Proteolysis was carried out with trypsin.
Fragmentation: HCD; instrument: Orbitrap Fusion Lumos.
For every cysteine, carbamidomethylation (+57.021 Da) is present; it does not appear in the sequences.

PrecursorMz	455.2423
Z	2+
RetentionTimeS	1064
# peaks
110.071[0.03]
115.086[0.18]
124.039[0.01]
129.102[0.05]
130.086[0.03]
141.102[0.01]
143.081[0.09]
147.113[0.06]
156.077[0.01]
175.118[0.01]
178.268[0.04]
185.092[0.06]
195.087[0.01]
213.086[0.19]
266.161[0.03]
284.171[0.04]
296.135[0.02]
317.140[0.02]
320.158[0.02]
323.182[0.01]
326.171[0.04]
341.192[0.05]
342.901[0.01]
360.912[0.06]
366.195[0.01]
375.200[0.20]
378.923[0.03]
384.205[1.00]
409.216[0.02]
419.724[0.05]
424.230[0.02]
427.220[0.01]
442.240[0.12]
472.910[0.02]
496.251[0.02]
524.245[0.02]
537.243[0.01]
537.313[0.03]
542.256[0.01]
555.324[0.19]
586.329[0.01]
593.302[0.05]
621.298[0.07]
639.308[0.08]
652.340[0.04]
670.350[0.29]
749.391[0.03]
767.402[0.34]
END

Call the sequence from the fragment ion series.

Charge 2+ and m/z 455.2423 put the neutral mass of the precursor at 908.470 Da.

The y series is read from the C-terminus and starts from water plus a proton (19.018):
y1 147.113: +128.095 = K
y2 284.171: +137.058 = H
y3 341.192: +57.021 = G
y4 442.240: +101.048 = T
y5 555.324: +113.084 = L/I
y6 670.350: +115.026 = D
y7 767.402: +97.052 = P
Step from the final y ion to the whole peptide (MH+): 142.08 = tentatively A + A

Sequence with mass gaps: <gap 142.08>PDLTGHK. Mass does not tell L from I, so L stands for either.

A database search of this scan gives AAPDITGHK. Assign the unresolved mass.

The gap of 142.08 is AA, calculated 142.074.
Calculated mass 908.472 Da; observed 908.470 Da.

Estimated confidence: 99%
Fragment annotation: 110.071 -> H immonium | 115.086 -> a_2 | 129.102 -> y_1-H2O | 130.086 -> y_1-NH3 | 143.081 -> b_2 | 147.113 -> y_1 | 185.092 -> int(PD-CO) | 195.087 -> int(GH) | 213.086 -> int(PD) | 266.161 -> y_2-H2O | 284.171 -> y_2 | 296.135 -> int(TGH) | 323.182 -> y_3-H2O | 326.171 -> int(PDI) | 341.192 -> y_3 | 375.200 -> y_7-H2O²⁺ | 384.205 -> y_7²⁺ | 409.216 -> int(ITGH) | 419.724 -> y_8²⁺ | 424.230 -> y_4-H2O | 427.220 -> int(PDIT) | 442.240 -> y_4 | 537.313 -> y_5-H2O | 555.324 -> y_5 | 621.298 -> int(PDITGH) | 652.340 -> y_6-H2O | 670.350 -> y_6 | 749.391 -> y_7-H2O | 767.402 -> y_7